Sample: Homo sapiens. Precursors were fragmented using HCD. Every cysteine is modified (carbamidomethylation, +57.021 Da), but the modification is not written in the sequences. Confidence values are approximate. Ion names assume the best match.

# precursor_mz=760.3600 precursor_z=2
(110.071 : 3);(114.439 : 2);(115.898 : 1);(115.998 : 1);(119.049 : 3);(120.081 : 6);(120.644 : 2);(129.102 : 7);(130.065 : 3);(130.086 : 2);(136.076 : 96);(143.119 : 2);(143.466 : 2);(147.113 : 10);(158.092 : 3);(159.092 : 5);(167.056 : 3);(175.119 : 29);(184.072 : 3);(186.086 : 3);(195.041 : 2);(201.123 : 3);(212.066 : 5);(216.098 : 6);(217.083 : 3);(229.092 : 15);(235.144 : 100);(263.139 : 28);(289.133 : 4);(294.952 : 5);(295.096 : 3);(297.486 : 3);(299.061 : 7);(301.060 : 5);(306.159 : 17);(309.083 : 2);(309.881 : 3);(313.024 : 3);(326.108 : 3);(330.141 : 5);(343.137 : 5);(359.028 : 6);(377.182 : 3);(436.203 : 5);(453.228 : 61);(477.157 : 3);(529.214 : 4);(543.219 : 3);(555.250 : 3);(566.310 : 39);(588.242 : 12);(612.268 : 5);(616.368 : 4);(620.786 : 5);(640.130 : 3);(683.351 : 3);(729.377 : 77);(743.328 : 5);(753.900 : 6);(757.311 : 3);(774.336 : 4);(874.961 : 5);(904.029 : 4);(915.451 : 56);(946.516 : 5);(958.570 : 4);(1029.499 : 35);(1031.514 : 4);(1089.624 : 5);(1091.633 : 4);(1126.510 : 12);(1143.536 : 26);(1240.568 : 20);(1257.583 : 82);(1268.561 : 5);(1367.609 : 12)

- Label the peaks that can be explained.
  y1 175.119
y2 306.159
y3 453.228
y4 566.310
y5 729.377
y6 915.451
y7 1029.499
y8 1143.536
y9 1257.583
b2 263.139
b3 377.182
y1-17 158.092
y2-17 289.133
y3-17 436.203
y8-17 1126.510
y9-17 1240.568
y9-17^2 620.786
b5-17 588.242
a2 235.144
int(NN) 229.092
int(NNN) 343.137
int(NNNW) 529.214
imm F 120.081
imm Y 136.076
imm W 159.092

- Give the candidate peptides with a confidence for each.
  YVNNNWYIFMR
Match probability: 0.99
Runners-up: nothing close

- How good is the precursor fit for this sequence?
  The computed m/z is 760.3612; the error is therefore -1.6 ppm.

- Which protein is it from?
  Paired amphipathic helix protein Sin3a (SIN3A, Q96ST3), residues 887 to 897.

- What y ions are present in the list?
  y1, y2, y3, y4, y5, y6, y7, y8 and y9.